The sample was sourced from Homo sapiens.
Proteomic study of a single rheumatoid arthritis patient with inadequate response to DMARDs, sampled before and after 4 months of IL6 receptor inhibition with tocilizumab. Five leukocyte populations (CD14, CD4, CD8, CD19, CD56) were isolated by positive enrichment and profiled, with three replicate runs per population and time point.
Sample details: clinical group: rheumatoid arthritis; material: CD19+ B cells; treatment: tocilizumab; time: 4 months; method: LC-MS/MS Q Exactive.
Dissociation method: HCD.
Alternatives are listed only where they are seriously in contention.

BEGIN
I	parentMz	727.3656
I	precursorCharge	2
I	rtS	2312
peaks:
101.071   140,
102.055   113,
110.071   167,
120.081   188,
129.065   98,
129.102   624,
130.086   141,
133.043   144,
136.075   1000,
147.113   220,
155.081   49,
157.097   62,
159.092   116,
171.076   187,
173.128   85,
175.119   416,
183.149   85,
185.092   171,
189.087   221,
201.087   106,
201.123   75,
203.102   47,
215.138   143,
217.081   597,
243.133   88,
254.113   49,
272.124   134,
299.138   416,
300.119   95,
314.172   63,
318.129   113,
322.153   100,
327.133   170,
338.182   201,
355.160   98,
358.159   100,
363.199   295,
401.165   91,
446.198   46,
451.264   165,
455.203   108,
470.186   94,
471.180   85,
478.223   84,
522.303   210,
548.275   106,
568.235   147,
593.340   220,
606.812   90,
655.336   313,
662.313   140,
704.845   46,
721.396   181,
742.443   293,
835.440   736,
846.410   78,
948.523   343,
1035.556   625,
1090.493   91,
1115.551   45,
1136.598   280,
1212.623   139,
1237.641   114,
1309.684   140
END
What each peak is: y1 at 175.119; y2 at 338.182; y3 at 451.264; y4 at 522.303; y5 at 593.340; y6 at 721.396; y7 at 835.440; y8 at 948.523; y9 at 1035.556; y10 at 1136.598; y11 at 1237.641; b2 at 217.081; b3 at 318.129; b3-H2O at 300.119; b4-H2O at 401.165; a2 at 189.087; internal-SL-CO at 173.128; internal-TT-H2O at 185.092; internal-SL at 201.123; internal-TT at 203.102; Imm-Q at 101.071; Imm-Y at 136.075
Assignment: TDTTSLNQAALYR
Confidence: 99%
Theoretical neutral mass: 1452.7209 Da; Intensity explained: 51%; Cleavages seen: 11 of 12; Species: Homo sapiens; Observed mass: 1452.717 Da; Order taken from the database: T1-D2